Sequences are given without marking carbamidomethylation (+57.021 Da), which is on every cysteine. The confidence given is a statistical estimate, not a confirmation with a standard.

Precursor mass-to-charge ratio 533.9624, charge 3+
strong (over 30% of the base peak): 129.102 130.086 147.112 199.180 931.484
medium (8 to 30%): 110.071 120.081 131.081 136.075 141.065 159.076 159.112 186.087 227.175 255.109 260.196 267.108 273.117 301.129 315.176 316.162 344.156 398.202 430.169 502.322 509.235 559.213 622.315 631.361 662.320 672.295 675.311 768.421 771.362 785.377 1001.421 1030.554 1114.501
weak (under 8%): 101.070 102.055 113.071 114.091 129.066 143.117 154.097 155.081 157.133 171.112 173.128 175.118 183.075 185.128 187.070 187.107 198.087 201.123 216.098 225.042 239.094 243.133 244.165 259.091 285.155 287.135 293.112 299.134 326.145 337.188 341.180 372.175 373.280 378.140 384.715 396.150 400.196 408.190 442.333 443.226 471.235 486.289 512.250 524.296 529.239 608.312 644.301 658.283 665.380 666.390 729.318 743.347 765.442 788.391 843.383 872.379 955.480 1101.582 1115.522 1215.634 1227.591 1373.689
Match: IIGTNAVYHEELLK
Estimated probability: 99%
Alternatives: none in contention
Modifications: none | Calculated monoisotopic mass: 1598.8668 Da | Error: -0.9 ppm | Explained intensity: 70% | Backbone bonds with an ion: 11 of 13
Matched peaks: imm. E = 102.055 | imm. H = 110.071 | y1-H2O = 129.102 | y1-NH3 = 130.086 | int. GT-CO = 131.081 | imm. Y = 136.075 | int. GT-H2O = 141.065 | int. IG-CO = 143.117 | y1 = 147.112 | int. GT = 159.076 | int. IG = 171.112 | int. NA = 186.087 | int. TN-H2O = 198.087 | a2 = 199.180 | int. TN = 216.098 | b2 = 227.175 | int. EL = 243.133 | int. GTN-H2O = 255.109 | int. EE = 259.091 | y2 = 260.196 | int. HE = 267.108 | int. GTN = 273.117 | int. NAV = 285.155 | int. TNA = 287.135 | int. YH = 301.129 | int. GTNA = 344.156 | int. EEL = 372.175 | y3 = 373.280 | int. HEE-H2O = 378.140 | y6++ = 384.715 | int. HEE = 396.150 | int. VYH = 400.196 | int. YHE = 430.169 | int. AVYH = 471.235 | y4 = 502.322 | int. HEEL = 509.235 | int. VYHE = 529.239 | int. YHEE = 559.213 | y5 = 631.361 | y6 = 768.421 | y7 = 931.484 | y8 = 1030.554 | y9 = 1101.582 | y10 = 1215.634 | b11 = 1227.591 | y12 = 1373.689

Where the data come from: Sample details: material: cell pellet. The proteins underwent trypsin digestion. Source instrument: Q Exactive.